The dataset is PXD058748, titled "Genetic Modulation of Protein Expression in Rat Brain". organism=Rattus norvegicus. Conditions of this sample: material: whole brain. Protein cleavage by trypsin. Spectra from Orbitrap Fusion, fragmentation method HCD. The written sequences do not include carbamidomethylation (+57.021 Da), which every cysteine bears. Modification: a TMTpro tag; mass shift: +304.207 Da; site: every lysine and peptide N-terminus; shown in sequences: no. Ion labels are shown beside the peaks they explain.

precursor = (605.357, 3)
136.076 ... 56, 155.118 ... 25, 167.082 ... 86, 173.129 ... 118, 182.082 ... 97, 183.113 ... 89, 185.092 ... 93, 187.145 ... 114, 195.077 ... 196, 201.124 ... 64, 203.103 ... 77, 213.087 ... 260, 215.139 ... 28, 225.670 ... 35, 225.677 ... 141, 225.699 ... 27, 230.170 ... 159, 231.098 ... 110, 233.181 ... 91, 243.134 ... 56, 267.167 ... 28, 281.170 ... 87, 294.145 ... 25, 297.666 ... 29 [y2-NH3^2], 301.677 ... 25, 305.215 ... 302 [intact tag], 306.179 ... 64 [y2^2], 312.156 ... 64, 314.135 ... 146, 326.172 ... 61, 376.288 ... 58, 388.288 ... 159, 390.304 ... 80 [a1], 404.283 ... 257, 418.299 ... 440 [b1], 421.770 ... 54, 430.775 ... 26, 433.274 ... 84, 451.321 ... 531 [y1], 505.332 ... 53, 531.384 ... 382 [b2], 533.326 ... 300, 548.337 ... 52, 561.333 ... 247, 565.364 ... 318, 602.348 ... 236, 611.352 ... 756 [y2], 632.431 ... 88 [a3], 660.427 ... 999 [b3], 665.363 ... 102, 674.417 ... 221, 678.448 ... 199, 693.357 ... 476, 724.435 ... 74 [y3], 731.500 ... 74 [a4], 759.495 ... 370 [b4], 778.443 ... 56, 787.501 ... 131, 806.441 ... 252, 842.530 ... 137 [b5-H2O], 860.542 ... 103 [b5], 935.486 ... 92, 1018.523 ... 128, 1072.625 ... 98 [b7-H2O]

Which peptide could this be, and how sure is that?
LIEVTETICK
Confidence: high
Alternatives: none in contention

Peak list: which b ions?
b1, b2, b3, b4 and b5.